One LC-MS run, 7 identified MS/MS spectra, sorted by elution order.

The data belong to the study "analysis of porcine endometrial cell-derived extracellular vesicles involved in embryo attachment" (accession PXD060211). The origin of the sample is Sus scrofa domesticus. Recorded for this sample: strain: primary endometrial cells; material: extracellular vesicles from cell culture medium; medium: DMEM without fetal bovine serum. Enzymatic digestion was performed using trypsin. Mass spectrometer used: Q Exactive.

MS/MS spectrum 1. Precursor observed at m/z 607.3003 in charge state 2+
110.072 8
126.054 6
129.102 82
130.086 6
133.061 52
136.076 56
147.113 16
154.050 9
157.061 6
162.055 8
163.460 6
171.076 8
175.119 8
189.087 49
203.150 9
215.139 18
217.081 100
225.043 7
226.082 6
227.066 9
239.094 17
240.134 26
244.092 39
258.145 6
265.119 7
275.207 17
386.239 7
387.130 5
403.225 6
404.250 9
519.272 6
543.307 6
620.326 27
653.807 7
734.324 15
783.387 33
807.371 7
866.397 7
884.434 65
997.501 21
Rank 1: SEITYTDEKK (0.99)
PTMs: none | Molecular formula: C52H84N12O21
Fragment matches:
  147.113 y1+
  275.207 y2+
  404.250 y3+
  519.272 y4+
  620.326 y5+
  783.387 y6+
  884.434 y7+
  217.081 b2+
  129.102 y1-H2O+
  130.086 y1-NH3+
  386.239 y3-H2O+
  189.087 a2+
  215.139 internal IT
  240.134 internal EK-H2O
  258.145 internal EK
  265.119 internal TY
  136.076 immonium Y

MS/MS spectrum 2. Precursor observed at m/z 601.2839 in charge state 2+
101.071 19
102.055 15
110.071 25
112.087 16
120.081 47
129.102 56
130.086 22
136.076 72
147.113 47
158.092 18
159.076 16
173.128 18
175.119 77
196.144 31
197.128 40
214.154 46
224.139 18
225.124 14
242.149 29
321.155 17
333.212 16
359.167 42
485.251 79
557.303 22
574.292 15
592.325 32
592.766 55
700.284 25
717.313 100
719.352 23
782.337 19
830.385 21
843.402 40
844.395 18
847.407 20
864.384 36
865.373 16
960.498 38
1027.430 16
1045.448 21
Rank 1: RSDGSVDFYR (0.99)
PTMs: none | Molecular formula: C51H76N16O18
Fragment matches:
  175.119 y1+
  485.251 y3+
  843.402 y7+
  1045.448 y9+
  359.167 b3+
  717.313 b7+
  864.384 b8+
  1027.430 b9+
  158.092 y1-NH3+
  321.155 y2-NH3+
  700.284 b7-NH3+
  592.766 precursor-NH3++
  112.087 immonium R-NH3
  120.081 immonium F
  136.076 immonium Y

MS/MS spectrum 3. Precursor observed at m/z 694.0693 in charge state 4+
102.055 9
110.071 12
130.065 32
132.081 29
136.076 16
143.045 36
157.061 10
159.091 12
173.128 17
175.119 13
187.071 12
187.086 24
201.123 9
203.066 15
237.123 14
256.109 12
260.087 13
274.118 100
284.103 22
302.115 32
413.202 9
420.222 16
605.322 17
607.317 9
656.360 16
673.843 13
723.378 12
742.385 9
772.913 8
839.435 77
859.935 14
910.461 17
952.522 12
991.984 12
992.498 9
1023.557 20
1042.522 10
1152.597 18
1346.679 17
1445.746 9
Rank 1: DWSDGETYTC[+71.0371]VVGHEALPHTVTER (0.90)
Fragment matches:
  175.119 y1+
  605.322 y5+
  742.385 y6+
  839.435 y7+
  420.222 y7++
  952.522 y8+
  1023.557 y9+
  1152.597 y10+
  1346.679 y12+
  673.843 y12++
  1445.746 y13+
  723.378 y13++
  772.913 y14++
  859.935 y15++
  910.461 y16++
  991.984 y17++
  1042.522 y18++
  302.115 b2+
  284.103 b2-H2O+
  274.118 a2+
  173.128 internal TV-CO
  187.071 internal GE
  201.123 internal TV
  203.066 internal SD
  260.087 internal SDG
  102.055 immonium E
  110.071 immonium H
  136.076 immonium Y
  159.091 immonium W

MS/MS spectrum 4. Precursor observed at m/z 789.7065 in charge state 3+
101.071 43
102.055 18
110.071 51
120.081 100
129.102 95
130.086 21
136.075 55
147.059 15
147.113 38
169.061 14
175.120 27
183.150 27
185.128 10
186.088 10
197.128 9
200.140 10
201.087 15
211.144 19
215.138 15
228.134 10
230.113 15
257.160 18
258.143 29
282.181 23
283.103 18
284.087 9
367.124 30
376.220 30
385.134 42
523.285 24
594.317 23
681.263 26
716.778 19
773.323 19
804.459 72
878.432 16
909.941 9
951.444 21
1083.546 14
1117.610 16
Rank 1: QGDTFSC[+71.0371]M[+15.9949]VGHEALPLAFTQK (0.90)
Fragment matches:
  147.113 y1+
  376.220 y3+
  523.285 y4+
  594.317 y5+
  804.459 y7+
  1117.610 y10+
  909.941 y16++
  186.088 b2+
  129.102 y1-H2O+
  130.086 y1-NH3+
  257.160 y2-H2O+
  258.143 y2-NH3+
  169.061 b2-NH3+
  283.103 b3-H2O+
  284.087 b3-NH3+
  385.134 b4-NH3+
  681.263 b12-H2O++
  716.778 b13-H2O++
  773.323 b14-H2O++
  101.071 a1+
  183.150 internal LP-CO
  185.128 internal AL
  201.087 internal EA
  211.144 internal LP
  230.113 internal TQ
  282.181 internal ALP
  102.055 immonium E
  110.071 immonium H
  120.081 immonium F

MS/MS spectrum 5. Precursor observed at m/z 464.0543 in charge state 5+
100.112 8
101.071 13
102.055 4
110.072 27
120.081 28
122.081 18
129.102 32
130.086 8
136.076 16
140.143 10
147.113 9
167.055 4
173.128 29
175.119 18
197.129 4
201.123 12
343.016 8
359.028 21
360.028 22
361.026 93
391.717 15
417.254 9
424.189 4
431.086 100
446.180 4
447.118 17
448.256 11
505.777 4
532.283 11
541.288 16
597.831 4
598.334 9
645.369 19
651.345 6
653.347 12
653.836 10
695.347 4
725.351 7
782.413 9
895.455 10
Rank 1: SLGSHAATLGVQLADLHLDNKR (0.99)
PTMs: none | Molecular formula: C99H166N32O32
Fragment matches:
  175.119 y1+
  417.254 y3+
  532.283 y4+
  645.369 y5+
  782.413 y6+
  391.717 y6++
  448.256 y7++
  505.777 y8++
  541.288 y9++
  597.831 y10++
  201.123 b2+
  725.351 b8+
  895.455 b10+
  653.347 y11-NH3++
  173.128 a2+
  101.071 immonium Q
  110.072 immonium H

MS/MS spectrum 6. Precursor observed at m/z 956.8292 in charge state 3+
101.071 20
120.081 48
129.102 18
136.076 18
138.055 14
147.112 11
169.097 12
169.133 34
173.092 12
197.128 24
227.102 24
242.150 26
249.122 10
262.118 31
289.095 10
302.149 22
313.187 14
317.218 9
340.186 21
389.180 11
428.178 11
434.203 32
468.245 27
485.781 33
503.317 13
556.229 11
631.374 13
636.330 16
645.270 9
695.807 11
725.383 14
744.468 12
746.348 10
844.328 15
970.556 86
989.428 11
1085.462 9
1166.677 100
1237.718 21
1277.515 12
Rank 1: ATFNPSQDQC[+71.0371]NIQLAPVPEIQSVAVK (0.90)
Species: Sus scrofa
Fragment matches:
  147.112 y1+
  317.218 y3+
  503.317 y5+
  631.374 y6+
  744.468 y7+
  970.556 y9+
  485.781 y9++
  1166.677 y11+
  1237.718 y12+
  173.092 b2+
  434.203 b4+
  746.348 b7+
  989.428 b9+
  1277.515 b11+
  129.102 y1-H2O+
  302.149 b3-H2O+
  169.097 internal AP
  169.133 internal PV-CO
  197.128 internal PV
  227.102 internal PE
  242.150 internal IQ
  249.122 internal TF
  262.118 internal FN
  289.095 internal C[+71.0371]N
  313.187 internal QLA
  340.186 internal PEI
  428.178 internal PSQD
  468.245 internal PEIQ
  101.071 immonium Q
  120.081 immonium F

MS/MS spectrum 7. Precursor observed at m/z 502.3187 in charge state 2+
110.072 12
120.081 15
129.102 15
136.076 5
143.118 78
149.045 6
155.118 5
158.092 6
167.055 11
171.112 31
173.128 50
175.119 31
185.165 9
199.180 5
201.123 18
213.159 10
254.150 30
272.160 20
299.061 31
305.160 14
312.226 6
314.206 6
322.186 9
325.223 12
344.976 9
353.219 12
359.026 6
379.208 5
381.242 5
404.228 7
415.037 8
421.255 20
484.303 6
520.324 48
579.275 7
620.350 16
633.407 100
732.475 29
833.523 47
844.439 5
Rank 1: GITVLVVFR (0.99)
PTMs: none | Molecular formula: C48H82N12O11
Fragment matches:
  175.119 y1+
  322.186 y2+
  421.255 y3+
  520.324 y4+
  633.407 y5+
  732.475 y6+
  833.523 y7+
  171.112 b2+
  272.160 b3+
  158.092 y1-NH3+
  305.160 y2-NH3+
  404.228 y3-NH3+
  254.150 b3-H2O+
  353.219 b4-H2O+
  143.118 a2+
  173.128 internal TV-CO
  185.165 internal VL-CO
  201.123 internal TV
  213.159 internal VL
  312.226 internal VLV
  314.206 internal ITV
  120.081 immonium F